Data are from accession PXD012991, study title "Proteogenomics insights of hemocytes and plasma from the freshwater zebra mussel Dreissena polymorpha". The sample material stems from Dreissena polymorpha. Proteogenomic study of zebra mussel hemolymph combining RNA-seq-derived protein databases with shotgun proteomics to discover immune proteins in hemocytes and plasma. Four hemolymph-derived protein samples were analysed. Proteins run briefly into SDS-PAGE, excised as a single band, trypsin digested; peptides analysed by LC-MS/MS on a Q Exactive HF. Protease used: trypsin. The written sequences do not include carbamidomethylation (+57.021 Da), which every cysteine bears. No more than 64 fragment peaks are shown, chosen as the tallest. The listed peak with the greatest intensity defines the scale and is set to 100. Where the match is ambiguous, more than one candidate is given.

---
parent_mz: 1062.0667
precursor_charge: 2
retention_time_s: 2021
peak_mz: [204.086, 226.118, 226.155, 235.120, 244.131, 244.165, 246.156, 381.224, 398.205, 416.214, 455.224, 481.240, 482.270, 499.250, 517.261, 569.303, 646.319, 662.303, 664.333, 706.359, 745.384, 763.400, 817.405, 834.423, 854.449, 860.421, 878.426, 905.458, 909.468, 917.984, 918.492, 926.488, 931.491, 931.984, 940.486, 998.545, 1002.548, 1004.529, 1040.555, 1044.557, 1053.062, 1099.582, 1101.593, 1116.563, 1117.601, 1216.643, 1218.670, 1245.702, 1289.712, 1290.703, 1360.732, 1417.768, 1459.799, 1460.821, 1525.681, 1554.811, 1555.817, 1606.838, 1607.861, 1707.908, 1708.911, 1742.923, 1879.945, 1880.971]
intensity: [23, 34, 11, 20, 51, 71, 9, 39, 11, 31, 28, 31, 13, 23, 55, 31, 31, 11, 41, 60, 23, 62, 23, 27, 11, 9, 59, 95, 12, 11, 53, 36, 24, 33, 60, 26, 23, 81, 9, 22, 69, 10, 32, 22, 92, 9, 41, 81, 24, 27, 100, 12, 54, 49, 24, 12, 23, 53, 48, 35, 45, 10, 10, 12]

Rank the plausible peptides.
ATDKTFVDKLVAQHSTHPK
Confidence in the match: 0.99
Other contenders: n/a

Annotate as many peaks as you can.
y(2)-H2O 226.155, int HP 235.120, int DK 244.131, y(2) 244.165, y(3) 381.224, b(4)-H2O 398.205, b(4) 416.214, y(4) 482.270, b(5)-H2O 499.250, b(5) 517.261, y(5) 569.303, b(6)-H2O 646.319, b(6) 664.333, y(6) 706.359, b(7)-H2O 745.384, b(7) 763.400, y(7)-NH3 817.405, y(7) 834.423, y(15) 2+ 854.449, b(8)-H2O 860.421, b(8) 878.426, y(8) 905.458, b(17)-H2O 2+ 931.491, b(17)-NH3 2+ 931.984, b(17) 2+ 940.486, y(9) 1004.529, p-H2O 2+ 1053.062, y(10)-H2O 1099.582, b(10)-H2O 1101.593, y(10) 1117.601, b(11) 1218.670, y(11) 1245.702, b(12) 1289.712, y(12) 1360.732, b(13) 1417.768, y(13) 1459.799, b(14) 1554.811, y(15) 1707.908, y(15) M+1 1708.911, b(16) 1742.923, b(17) 1879.945

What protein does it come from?
Myosin motor domain-containing protein (DPMN_026642, A0A9D4RDQ0), residues 442 to 460.

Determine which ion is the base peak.
m/z 1360.732 is due to y(12), that is, the last 12 residues (DKLVAQHSTHPK), charge 1+.

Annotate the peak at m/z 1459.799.
It is y(13) at m/z 1459.799: the last 13 residues (VDKLVAQHSTHPK), charge 1+.